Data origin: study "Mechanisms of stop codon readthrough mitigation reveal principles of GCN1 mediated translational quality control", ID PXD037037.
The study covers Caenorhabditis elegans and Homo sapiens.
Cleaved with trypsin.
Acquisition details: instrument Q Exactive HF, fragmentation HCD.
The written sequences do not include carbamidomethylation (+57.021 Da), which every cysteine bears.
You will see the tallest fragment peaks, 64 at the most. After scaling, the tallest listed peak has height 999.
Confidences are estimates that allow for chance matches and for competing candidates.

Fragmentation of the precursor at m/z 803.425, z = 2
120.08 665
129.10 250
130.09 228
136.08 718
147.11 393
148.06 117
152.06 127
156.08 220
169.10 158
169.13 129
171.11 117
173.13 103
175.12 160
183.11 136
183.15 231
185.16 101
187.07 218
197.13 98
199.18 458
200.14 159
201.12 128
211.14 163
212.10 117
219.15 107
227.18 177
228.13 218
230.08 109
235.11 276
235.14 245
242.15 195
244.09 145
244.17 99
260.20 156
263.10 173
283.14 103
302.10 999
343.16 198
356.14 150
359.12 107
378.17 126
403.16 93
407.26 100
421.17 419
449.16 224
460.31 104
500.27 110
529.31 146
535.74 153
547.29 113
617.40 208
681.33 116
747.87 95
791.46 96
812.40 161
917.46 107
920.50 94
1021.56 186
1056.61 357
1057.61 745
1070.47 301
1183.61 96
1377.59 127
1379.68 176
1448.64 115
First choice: ILNDETESSPLFIK
Certainty: 0.99
Formula: C72H116N16O25; Calculated mass: 1604.8298 Da; Cleavages seen: 8 of 13; Protein match: TNFR-Cys domain-containing protein (CELE_T02C5.1, H2L0K1)
Ions assigned: [(147.11, "y1"), (260.20, "y2"), (407.26, "y3"), (617.40, "y5"), (791.46, "y7"), (920.50, "y8"), (1021.56, "y9"), (1379.68, "y12"), (227.18, "b2"), (129.10, "y1-H2O"), (130.09, "y1-NH3"), (681.33, "y12-H2O++"), (199.18, "a2"), (343.16, "internal LND"), (359.12, "internal NDE"), (120.08, "immonium F")]